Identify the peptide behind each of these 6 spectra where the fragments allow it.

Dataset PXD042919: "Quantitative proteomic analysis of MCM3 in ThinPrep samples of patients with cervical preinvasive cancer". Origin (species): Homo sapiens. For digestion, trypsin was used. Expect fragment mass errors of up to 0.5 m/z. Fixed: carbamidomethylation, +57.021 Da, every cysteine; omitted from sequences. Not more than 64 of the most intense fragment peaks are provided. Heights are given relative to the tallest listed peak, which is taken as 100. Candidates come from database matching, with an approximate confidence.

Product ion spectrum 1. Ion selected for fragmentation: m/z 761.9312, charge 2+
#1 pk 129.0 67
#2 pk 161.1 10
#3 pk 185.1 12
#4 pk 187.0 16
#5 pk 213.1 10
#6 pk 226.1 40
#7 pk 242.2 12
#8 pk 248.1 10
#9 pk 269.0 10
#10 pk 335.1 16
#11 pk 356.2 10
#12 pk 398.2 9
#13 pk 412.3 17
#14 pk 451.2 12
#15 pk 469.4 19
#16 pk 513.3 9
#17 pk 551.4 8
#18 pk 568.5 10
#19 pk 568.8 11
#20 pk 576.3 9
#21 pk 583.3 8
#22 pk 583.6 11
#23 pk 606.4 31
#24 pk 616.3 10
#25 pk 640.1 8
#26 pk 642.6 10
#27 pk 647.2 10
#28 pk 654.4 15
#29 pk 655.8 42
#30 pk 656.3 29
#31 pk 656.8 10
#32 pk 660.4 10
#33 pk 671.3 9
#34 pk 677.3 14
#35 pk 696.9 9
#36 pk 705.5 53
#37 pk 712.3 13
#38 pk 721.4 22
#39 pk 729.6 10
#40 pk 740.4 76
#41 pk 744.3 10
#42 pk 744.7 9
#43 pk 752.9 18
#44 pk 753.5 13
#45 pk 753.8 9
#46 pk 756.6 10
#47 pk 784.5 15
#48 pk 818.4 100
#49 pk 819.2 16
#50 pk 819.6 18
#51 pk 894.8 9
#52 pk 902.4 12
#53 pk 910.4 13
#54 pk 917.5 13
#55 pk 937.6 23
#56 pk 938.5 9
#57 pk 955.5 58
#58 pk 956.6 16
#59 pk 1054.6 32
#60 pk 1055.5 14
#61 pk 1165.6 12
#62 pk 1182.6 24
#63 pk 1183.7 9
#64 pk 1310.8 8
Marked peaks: -
Suggested sequence: not identified

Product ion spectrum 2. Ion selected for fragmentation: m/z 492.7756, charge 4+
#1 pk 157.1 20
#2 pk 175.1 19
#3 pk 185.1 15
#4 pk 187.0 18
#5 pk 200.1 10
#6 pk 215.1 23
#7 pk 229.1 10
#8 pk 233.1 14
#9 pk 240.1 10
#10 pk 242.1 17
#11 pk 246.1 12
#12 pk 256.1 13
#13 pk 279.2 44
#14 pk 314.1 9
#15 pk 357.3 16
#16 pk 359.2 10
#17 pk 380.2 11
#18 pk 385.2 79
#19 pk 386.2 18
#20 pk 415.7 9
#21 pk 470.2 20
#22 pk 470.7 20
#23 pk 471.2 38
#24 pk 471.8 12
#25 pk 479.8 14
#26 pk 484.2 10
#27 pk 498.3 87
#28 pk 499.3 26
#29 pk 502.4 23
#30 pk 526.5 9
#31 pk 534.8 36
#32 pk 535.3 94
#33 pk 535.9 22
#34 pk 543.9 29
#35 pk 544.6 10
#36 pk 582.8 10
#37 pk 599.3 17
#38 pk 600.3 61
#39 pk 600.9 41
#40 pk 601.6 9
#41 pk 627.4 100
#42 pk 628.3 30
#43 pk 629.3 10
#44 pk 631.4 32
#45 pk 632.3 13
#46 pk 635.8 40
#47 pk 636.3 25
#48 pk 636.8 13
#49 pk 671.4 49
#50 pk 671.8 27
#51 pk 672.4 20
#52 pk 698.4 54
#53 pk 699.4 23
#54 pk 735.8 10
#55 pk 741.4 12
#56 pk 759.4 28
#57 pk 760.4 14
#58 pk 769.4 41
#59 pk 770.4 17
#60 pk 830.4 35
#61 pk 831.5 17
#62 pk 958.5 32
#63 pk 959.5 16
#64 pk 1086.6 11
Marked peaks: 175.1 y1 +R | 246.1 y2 +A | 359.2 y3 +L | 502.4 y4 +E(me) | 631.4 y5 +E | 759.4 y6 +K | 380.2 y6²⁺ | 830.4 y7 +A | 415.7 y7²⁺ | 958.5 y8 +Q | 479.8 y8²⁺ | 1086.6 y9 +Q | 543.9 y9²⁺ | 600.3 y10²⁺ +L | 635.8 y11²⁺ +A | 671.4 y12²⁺ +A | 735.8 y13²⁺ +E | 256.1 b2 +RV | 385.2 b3 +E | 498.3 b4 +L | 627.4 b5 +E | 314.1 b5²⁺ | 698.4 b6 +A | 769.4 b7 +A | 157.1 y1-H2O | 229.1 y2-NH3 | 357.3 a3 | 741.4 y6-H2O or a7 | 386.2 b3 M+1 | 499.3 b4 M+1 | 628.3 b5 M+1 | 632.3 y5 M+1 | 699.4 b6 M+1 | 760.4 y6 M+1 | 770.4 b7 M+1 | 831.5 y7 M+1 | 959.5 y8 M+1
Suggested sequence: RVELEAALQQAKEE(me)LAR
Conf.: 65%
Other candidates: RVELEAALQQAKE(me)ELAR (prob. 20%)

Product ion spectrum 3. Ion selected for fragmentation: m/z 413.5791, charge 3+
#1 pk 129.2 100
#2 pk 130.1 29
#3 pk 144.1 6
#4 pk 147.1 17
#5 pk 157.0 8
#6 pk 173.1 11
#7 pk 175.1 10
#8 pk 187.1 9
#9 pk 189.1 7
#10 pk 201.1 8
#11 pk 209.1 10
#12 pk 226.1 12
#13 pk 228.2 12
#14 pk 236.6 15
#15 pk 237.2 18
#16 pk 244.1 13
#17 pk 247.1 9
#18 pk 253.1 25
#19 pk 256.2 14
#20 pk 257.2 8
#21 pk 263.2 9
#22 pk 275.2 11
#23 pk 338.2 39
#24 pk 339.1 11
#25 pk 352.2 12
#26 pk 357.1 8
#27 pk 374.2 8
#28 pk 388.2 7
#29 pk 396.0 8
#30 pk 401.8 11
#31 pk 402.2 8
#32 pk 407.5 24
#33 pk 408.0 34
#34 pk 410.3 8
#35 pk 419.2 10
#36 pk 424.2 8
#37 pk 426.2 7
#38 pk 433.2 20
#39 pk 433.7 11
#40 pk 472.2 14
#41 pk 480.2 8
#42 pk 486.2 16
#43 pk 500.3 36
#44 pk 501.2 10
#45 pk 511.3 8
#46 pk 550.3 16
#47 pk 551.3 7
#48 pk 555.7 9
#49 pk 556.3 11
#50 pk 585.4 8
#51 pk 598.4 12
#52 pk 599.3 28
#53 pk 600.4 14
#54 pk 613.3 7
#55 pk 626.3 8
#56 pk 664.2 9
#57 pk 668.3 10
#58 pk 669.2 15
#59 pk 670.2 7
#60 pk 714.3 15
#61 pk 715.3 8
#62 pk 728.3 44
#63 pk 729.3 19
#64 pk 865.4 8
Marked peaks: 147.1 y1 +K | 275.2 y2 +K | 374.2 y3 +V | 511.3 y4 +H | 256.2 y4²⁺ | 626.3 y5 +D | 357.1 b3 +LRS | 500.3 b4 +E(me) | 613.3 b5 +I | 728.3 b6 +D | 865.4 b7 +H | 129.2 y1-H2O | 253.1 b2-NH3 | 424.2 b7-H2O²⁺ | 501.2 b4 M+1 | 729.3 b6 M+1
Suggested sequence: LRSE(me)IDHVKK
Conf.: 75%
Other candidates: LRSEID(me)HVKK (prob. 10%)

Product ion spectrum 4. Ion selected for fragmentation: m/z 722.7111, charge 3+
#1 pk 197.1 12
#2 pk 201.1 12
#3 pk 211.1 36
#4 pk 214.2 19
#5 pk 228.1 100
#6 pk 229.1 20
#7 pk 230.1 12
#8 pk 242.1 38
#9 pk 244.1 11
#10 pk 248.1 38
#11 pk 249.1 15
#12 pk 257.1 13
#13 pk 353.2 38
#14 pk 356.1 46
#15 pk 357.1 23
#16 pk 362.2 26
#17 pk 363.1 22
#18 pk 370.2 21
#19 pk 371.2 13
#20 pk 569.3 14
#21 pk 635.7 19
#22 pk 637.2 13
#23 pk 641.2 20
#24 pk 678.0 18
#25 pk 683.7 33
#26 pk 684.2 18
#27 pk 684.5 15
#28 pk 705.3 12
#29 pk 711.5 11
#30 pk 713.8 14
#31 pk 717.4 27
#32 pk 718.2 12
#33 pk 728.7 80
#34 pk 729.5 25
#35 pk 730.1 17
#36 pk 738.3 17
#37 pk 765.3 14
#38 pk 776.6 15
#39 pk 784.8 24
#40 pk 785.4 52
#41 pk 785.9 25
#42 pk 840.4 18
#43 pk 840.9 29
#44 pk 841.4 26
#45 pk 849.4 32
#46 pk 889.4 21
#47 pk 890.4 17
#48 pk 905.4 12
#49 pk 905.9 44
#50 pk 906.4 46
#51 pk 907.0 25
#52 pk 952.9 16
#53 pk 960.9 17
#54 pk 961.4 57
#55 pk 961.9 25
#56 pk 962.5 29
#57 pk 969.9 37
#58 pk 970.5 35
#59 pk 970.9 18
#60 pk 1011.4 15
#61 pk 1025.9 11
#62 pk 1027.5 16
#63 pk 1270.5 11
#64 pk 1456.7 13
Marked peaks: 248.1 y2 +TK | 1027.5 y9 | 1270.5 y11 +DQ | 635.7 y11²⁺ | 1456.7 y13 +SV | 728.7 y13²⁺ | 785.4 y14²⁺ +I | 849.4 y15²⁺ +Q | 906.4 y16²⁺ +L | 969.9 y17²⁺ +Q | 228.1 b2 +VQ | 356.1 b3 +Q | 1011.4 b9 | 776.6 y14-H2O²⁺ | 211.1 b2-NH3 | 569.3 a5 or y10-H2O²⁺
Suggested sequence: VQQLQISVDQHGDNLKN(deam)TK
Conf.: 60%
Other candidates: VQQLQISVDQHGDN(deam)LKNTK (prob. 25%); VQQLQISVDQ(deam)HGDNLKNTK (prob. 10%)

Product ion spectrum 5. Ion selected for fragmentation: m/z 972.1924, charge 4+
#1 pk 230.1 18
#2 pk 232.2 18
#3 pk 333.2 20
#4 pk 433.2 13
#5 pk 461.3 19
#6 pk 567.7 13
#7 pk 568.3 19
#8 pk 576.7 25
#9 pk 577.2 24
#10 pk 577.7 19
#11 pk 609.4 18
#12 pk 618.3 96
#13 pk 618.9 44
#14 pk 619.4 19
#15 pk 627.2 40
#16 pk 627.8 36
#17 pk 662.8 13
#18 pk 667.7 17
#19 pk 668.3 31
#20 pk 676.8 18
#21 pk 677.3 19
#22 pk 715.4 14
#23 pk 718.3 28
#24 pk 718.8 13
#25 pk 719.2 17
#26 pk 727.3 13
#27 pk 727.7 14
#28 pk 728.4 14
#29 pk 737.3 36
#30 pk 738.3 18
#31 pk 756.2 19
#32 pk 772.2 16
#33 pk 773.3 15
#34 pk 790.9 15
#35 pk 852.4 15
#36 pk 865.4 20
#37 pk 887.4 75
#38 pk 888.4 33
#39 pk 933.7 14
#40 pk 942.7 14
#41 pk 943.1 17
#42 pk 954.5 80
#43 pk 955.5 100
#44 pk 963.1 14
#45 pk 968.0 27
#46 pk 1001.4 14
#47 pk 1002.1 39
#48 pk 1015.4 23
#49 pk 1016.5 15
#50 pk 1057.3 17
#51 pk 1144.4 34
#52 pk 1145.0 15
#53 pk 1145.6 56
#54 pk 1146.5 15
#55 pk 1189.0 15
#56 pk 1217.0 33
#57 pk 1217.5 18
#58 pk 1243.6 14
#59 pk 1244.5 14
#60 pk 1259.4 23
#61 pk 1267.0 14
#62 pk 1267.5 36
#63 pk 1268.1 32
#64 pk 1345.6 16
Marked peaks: 232.2 y2 +GR | 333.2 y3 +T | 773.3 y7 | 888.4 y8 +D | 1016.5 y9 +Q | 1244.5 y11 +VE | 1345.6 y12 +T | 887.4 y17²⁺ | 1002.1 y19²⁺ +TQ | 1145.0 y22²⁺ +GTQ | 1189.0 y23²⁺ +S | 1217.0 y24²⁺ +G | 1267.5 y25²⁺ +T | 955.5 y28³⁺ +ETV | 737.3 b6 | 865.4 b7 +Q | 433.2 b7²⁺ | 576.7 b10²⁺ +TGE | 627.2 b11²⁺ +T | 677.3 b12²⁺ +V | 727.3 b13²⁺ +T | 230.1 a2 | 668.3 y19³⁺ or y6-H2O | 756.2 y7-NH3 or b14²⁺ | 942.7 b18²⁺ or y18-H2O²⁺ | 968.0 precursor-H2O⁴⁺ | 738.3 b6 M+1
Suggested sequence: EQDRAHQTGETVTGSGTQTQAGATQTVEQDSSHQ(deam)TGR
Conf.: 40%
Other candidates: EQDRAHQTGETVTGSGTQTQAGATQTVEQ(deam)DSSHQTGR (prob. 25%); EQDRAHQTGETVTGSGTQ(deam)TQAGATQTVEQDSSHQTGR (prob. 5%)

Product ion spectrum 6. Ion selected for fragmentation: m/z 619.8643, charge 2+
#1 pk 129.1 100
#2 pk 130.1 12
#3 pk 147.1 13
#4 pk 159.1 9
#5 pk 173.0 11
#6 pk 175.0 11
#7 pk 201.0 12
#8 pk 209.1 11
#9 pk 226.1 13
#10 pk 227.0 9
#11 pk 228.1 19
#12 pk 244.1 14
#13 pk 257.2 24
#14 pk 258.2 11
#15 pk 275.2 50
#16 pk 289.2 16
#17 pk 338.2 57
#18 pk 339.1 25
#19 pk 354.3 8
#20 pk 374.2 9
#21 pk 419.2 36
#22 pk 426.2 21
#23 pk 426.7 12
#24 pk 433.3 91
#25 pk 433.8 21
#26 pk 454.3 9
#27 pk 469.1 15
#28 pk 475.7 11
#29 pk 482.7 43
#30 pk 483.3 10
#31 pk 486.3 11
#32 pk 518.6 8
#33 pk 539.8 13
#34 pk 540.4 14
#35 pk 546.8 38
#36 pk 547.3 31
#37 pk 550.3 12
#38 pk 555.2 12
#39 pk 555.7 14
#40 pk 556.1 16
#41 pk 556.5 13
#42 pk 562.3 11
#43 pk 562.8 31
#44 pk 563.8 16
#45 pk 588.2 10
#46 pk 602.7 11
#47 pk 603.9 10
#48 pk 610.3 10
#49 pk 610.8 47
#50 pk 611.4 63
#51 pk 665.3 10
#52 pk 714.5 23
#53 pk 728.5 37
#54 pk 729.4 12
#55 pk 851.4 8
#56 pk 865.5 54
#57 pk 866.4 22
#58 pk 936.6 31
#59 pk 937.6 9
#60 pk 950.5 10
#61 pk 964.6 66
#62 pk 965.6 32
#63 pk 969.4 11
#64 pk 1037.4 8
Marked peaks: -
Suggested sequence: no confident match